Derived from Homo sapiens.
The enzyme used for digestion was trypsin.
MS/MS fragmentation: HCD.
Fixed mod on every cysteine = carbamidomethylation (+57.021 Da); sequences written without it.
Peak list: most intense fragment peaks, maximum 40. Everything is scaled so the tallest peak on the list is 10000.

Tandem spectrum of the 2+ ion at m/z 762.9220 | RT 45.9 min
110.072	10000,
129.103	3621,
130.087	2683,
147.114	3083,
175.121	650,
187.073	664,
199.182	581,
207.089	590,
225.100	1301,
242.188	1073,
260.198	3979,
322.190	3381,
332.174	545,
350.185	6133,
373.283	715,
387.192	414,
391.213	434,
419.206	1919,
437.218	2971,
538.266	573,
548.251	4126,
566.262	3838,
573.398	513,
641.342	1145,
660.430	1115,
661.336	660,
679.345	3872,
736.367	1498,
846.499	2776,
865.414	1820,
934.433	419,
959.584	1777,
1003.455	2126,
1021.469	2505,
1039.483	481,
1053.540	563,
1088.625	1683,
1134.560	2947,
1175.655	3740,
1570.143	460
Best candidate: (+42.01)-GLHSELGESSLILK (near certain, 99%)
Error: +6.5 ppm
Intensity explained: 93%
Protein: Activin receptor type-1-like (ACVRL1, P37023)
Residues: 152-165
Observed mass: 1523.829 Da
Order not shown by the fragments: G1-H3
Peak labels: 110.072 is imm(H), 129.103 is y1-H2O, 130.087 is y1-NH3, 147.114 is y1, 187.073 is internal-GE, 207.089 is internal-HS-H2O, 225.100 is internal-HS, 242.188 is y2-H2O, 260.198 is y2, 322.190 is a3, 332.174 is b3-H2O, 350.185 is b3, 373.283 is y3, 387.192 is internal-SELG, 419.206 is b4-H2O, 437.218 is b4, 538.266 is a5, 548.251 is b5-H2O, 566.262 is b5, 573.398 is y5, 660.430 is y6, 661.336 is b6-H2O, 679.345 is b6, 736.367 is b7, 846.499 is y8, 865.414 is b8, 934.433 is b9-H2O, 959.584 is y9, 1021.469 is b10-H2O, 1039.483 is b10, 1088.625 is y10, 1134.560 is b11-H2O, 1175.655 is y11